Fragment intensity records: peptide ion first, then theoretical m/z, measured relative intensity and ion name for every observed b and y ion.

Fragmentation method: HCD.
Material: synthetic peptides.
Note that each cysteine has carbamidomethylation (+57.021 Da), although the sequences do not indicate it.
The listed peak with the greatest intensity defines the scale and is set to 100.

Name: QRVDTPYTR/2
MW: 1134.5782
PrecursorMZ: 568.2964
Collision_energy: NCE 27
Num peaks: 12
175.119 37 y1
276.167 4 y2
285.167 8 b2
430.717 3 b7++
481.241 8 b8++
499.262 80 b4
536.283 100 y4
600.310 9 b5
637.330 83 y5
752.357 8 y6
851.426 16 y7
961.474 15 b8

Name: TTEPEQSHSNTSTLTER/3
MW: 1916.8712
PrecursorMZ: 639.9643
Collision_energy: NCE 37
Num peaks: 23
175.119 27 y1
203.103 71 b2
304.162 11 y2
332.145 2 b3
405.209 34 y3
499.215 1 b9++
518.293 28 y4
558.241 1 b5
573.281 27 y10++
616.797 12 y11++
619.341 33 y5
680.826 13 y12++
706.373 42 y6
745.348 15 y13++
793.874 75 y14++
807.421 31 y7
858.395 3 y15++
921.464 46 y8
1008.496 100 y9
1145.555 38 y10
1232.587 32 y11
1360.645 8 y12
1489.688 5 y13

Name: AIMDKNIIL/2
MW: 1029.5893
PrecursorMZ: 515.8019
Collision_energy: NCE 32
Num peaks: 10
132.102 46 y1
185.128 34 b2
245.186 23 y2
393.713 5 b7++
431.196 7 b4
559.291 14 b5
673.334 56 b6
786.418 100 b7
846.475 18 y7
899.502 14 b8

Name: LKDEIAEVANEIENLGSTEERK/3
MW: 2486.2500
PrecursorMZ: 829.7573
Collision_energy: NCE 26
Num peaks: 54
147.113 2 y1
242.186 35 b2
303.214 7 y2
331.677 1 y5++
357.213 11 b3
375.193 2 y6++
403.704 5 y7++
432.257 6 y3
460.246 5 y8++
486.256 14 b4
517.267 8 y9++
542.288 2 b10++
561.299 3 y4
581.789 7 y10++
599.340 21 b5
606.809 9 b11++
638.331 7 y11++
662.347 6 y5
663.351 4 b12++
670.377 10 b6
702.852 1 y12++
727.872 5 b13++
749.379 10 y6
759.873 8 y13++
784.894 8 b14++
795.392 29 y14++
799.420 11 b7
806.400 52 y7
841.436 6 b15++
844.926 20 y15++
898.488 11 b8
909.447 26 y16++
913.463 1 b17++
919.484 10 y8
944.966 74 y17++
969.525 6 b9
1001.508 22 y18++
1033.527 14 y9
1066.029 15 y19++
1083.568 4 b10
1093.029 1 b20++
1123.543 100 y20++
1162.570 16 y10
1171.079 1 b21++
1187.590 2 y21++
1212.611 9 b11
1275.654 5 y11
1325.695 4 b12
1404.697 2 y12
1454.737 2 b13
1518.740 2 y13
1568.780 2 b14
1589.777 3 y14
1888.925 1 y17

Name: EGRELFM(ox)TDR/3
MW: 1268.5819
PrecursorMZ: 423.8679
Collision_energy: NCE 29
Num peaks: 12
175.119 53 y1
269.618 7 y4++
290.146 36 y2
293.153 2 b5++
343.152 3 y5++
391.194 100 y3
472.215 20 b4
538.229 68 y4
570.777 7 y9++
585.299 44 b5
685.297 8 y5
732.367 26 b6

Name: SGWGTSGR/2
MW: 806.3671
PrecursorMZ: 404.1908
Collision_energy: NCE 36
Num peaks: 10
145.061 8 b2
175.119 17 y1
232.140 5 y2
319.172 14 y3
331.140 2 b3
388.162 2 b4
420.220 15 y4
477.242 100 y5
663.321 9 y6
720.342 4 y7

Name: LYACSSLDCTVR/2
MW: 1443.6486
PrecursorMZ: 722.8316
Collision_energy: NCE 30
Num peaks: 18
175.119 7 y1
274.187 3 y2
277.155 55 b2
348.192 17 b3
375.235 4 y3
469.224 1 y8++
508.222 2 b4
535.266 24 y4
549.239 9 y9++
584.758 3 y10++
650.293 24 y5
666.290 3 y11++
763.377 19 y6
850.409 38 y7
937.441 78 y8
1097.471 59 y9
1168.509 100 y10
1331.572 6 y11